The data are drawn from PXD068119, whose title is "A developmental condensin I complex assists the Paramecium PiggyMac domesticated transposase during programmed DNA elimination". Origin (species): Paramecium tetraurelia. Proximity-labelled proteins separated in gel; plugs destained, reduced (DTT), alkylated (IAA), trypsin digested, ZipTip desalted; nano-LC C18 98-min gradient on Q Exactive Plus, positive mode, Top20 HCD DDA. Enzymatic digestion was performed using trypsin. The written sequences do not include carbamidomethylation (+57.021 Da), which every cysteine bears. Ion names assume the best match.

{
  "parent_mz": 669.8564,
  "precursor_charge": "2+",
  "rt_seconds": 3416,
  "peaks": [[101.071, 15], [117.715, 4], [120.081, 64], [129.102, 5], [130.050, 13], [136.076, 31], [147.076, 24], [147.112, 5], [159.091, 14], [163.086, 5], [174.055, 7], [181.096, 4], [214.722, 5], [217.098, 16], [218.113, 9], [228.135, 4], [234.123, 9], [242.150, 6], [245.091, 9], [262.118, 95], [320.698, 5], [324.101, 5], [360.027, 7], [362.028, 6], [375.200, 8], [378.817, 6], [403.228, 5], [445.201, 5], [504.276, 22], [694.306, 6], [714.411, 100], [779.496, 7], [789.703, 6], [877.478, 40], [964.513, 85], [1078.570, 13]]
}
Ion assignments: 147.112 = y_1 | 403.228 = y_4 | 504.276 = y_5 | 714.411 = y_7 | 877.478 = y_8 | 964.513 = y_9 | 262.118 = b_2 | 375.200 = b_3 | 129.102 = y_1-H2O | 245.091 = b_2-NH3 | 445.201 = b_4-NH3 | 234.123 = a_2 | 228.135 = int(NI) | 101.071 = imm(Q) | 120.081 = imm(F) | 136.076 = imm(Y)
Sequences that fit: {"FNISYPLTGAQK": 0.99}
Modified residues: none
Mass error: +0.2 ppm
Intensity explained: 75%
Bonds covered: 7 of 11
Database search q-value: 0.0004
Residues the ladder does not order: F1-N2, P6-L7, G9-Q11